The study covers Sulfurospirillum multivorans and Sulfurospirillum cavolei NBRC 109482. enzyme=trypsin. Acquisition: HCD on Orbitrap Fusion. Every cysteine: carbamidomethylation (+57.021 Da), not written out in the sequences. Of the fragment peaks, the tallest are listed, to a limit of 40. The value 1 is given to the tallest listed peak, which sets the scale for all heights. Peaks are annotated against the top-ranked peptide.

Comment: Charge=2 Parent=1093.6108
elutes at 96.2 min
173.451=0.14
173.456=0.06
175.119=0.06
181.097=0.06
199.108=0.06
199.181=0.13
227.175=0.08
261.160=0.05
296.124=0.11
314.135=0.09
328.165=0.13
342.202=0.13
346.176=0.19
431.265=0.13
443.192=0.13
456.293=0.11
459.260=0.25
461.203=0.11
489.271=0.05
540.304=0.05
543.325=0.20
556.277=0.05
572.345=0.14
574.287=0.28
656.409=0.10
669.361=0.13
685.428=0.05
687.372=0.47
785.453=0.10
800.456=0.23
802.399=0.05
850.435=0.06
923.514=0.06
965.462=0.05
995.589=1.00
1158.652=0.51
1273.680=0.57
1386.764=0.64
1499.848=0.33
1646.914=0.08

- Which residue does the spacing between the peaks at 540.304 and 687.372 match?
  Here the gap is 147.068, a match for phenylalanine (F) with its residue mass of 147.068.

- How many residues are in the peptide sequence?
  19 residues.

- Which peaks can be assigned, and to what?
  175.119: y1
456.293: y4
543.325: y5
656.409: y6
785.453: y7
995.589: y9
1158.652: y10
1273.680: y11
1386.764: y12
1499.848: y13
1646.914: y14
227.175: b2
342.202: b3
540.304: b5
687.372: b6
800.456: b7
669.361: b6-H2O
199.181: a2
181.097: internal PT-H2O
199.108: internal PT
261.160: internal FI
296.124: internal DPT-H2O
314.135: internal DPT
328.165: internal PTF-H2O
346.176: internal PTF
459.260: internal PTFI
461.203: internal DPTF
489.271: internal FIID
572.345: internal PTFII

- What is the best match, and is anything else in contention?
  LIDPTFIIDYPIEISPLAR 0.99

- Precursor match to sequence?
  The theoretical m/z is 1093.6090, which gives an error of +1.6 ppm.

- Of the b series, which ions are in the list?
  b2, b3, b5, b6 and b7.

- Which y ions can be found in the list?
  y1, y4, y5, y6, y7, y9, y10, y11, y12, y13 and y14.

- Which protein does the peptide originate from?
  Lysine--tRNA ligase (lysS, A0AA86DXG0, Sulfurospirillum multivorans), residues 374 to 392.